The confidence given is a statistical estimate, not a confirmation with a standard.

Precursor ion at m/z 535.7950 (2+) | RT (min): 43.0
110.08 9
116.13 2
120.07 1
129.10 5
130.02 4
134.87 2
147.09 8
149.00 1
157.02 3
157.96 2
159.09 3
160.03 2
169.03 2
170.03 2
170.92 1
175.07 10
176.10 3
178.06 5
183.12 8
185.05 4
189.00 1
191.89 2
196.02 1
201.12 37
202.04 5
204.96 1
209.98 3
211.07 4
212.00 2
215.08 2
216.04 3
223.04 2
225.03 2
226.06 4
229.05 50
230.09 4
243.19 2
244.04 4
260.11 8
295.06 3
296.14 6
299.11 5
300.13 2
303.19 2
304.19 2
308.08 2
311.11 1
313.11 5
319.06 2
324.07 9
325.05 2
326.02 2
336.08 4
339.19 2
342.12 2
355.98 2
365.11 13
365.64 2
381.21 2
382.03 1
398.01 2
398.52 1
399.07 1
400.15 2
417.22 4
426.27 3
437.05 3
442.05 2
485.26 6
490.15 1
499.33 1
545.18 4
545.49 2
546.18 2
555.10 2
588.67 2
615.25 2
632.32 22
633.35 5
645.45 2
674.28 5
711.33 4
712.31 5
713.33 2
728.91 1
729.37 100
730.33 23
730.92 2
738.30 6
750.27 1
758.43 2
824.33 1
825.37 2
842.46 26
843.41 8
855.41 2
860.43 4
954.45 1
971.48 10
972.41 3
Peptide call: VELPSQLER
Confidence: 99%
Mass error: -1.2 ppm | Intensity explained: 61% | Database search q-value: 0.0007 | Precursor neutral mass: 1069.575 Da
Explained peaks: 175.07: y1, 201.12: a2, 211.07: b2-18, 229.05: b2, 304.19: y2, 324.07: b3-18, 342.12: b3, 365.11: y6(2+), 417.22: y3, 545.18: y4, 632.32: y5, 633.35: y5 isotope, 711.33: y6-18, 712.31: y6-17, 713.33: y6-17 isotope, 729.37: y6, 730.33: y6 isotope, 842.46: y7, 843.41: y7 isotope, 971.48: y8, 972.41: y8 isotope

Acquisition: Cleavage enzyme: trypsin. Ion dissociation was performed by HCD. Fragments were measured at unit resolution, so match them within 0.5 m/z.